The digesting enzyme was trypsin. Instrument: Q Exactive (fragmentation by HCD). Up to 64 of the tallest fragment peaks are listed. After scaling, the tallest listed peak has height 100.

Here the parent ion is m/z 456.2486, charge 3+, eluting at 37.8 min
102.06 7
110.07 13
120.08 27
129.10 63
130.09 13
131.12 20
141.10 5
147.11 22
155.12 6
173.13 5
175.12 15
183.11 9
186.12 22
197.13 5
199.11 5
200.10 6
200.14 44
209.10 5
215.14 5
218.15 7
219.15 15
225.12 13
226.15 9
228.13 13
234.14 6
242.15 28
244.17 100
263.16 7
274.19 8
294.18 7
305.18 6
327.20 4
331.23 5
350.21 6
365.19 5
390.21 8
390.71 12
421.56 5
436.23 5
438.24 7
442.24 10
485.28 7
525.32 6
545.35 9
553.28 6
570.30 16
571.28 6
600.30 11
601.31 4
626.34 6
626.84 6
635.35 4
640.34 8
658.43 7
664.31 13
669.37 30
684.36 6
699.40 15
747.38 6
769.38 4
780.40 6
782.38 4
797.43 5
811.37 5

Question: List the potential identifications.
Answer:
#1 NLKELEDGHLAK - very strong, 99%

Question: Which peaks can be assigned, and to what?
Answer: {"102.06": "Imm-E", "110.07": "Imm-H", "129.10": "y1-H2O", "130.09": "y1-NH3", "147.11": "y1", "200.14": "a2", "218.15": "y2", "228.13": "b2", "263.16": "y5++", "331.23": "y3", "485.28": "b4", "525.32": "y5", "570.30": "y10++", "626.84": "y11++", "640.34": "y6", "769.38": "y7"}

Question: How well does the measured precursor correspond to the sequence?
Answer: Since the calculated m/z is 456.2490, the error works out to -0.9 ppm.

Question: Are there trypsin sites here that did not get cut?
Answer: 1, namely after K3.

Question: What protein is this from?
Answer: Nuclear valosin-containing protein-like (Nvl, Q9DBY8), residues 74 to 85.